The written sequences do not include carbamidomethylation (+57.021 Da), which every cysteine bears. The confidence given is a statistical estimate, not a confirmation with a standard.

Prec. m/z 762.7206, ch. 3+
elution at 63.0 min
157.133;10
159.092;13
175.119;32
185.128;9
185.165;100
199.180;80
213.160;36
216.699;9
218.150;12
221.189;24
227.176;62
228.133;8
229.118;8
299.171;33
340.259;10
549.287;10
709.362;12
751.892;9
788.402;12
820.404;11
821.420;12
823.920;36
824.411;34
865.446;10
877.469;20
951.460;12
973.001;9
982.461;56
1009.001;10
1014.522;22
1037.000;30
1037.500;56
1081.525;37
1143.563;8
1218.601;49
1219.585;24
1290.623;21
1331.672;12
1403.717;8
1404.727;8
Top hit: VLGN(+0.98)GDIDVALHVSADAFSASAR
Posterior probability: 45%
Runners-up: VLGNGDIDVALHVSADAFSASAR at M+1 (40%)
Organism: Frankia alni
Measured neutral mass: 2285.140 Da
Matched peaks for the first candidate: int. AL-28 (157.133), y1 (175.119), int. AL (185.128), a2 (185.165), b2 (213.160), int. DI (229.118), y7 (709.362), y17^2 (865.446), y19^2 (951.460), y10 (982.461), y21^2 (1037.500), y11 (1081.525), p^2 (1143.563), y12 (1218.601), y13 (1331.672)

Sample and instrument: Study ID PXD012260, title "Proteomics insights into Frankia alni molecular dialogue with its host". In terms of species, the sample is from Frankia alni ACN14a. Conditions of this sample: strain: ACN14a. Peptides were generated by digestion with trypsin. The instrument in this experiment was Q Exactive.